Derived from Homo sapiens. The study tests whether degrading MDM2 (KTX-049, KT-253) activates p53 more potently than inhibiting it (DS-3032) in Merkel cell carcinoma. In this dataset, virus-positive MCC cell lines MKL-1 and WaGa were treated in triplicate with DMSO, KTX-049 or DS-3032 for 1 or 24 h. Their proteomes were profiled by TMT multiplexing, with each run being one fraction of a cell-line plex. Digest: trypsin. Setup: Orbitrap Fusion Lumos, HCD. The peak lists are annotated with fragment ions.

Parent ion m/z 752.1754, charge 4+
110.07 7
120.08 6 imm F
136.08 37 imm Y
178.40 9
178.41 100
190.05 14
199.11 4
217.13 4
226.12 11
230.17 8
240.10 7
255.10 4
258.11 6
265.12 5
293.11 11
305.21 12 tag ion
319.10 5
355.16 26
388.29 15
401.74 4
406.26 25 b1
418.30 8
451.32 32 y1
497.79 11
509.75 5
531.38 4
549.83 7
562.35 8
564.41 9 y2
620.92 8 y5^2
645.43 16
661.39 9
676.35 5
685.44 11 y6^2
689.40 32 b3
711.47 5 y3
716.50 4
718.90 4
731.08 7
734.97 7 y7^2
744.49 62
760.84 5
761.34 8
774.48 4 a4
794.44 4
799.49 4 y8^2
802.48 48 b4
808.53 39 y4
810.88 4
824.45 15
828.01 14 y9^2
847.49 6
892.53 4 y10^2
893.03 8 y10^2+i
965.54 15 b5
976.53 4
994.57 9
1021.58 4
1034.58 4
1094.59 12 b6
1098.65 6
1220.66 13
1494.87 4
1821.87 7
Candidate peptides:
- (tmtpro)-TPWLYEQEGEVEK(tmtpro)PFIK(tmtpro) (almost certain)
Chemical formula: C123[13C]21H220N24[15N]6O38
Calculated monoisotopic mass: 3004.6731 Da
Precursor mass error: -0.2 ppm
Bonds covered: 15 of 16
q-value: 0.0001
Source protein: Pericentriolar material 1 protein (PCM1, Q15154)
Protein's organism: Homo sapiens
Observed mass: 3004.672 Da
Residues the ladder does not order: P2-W3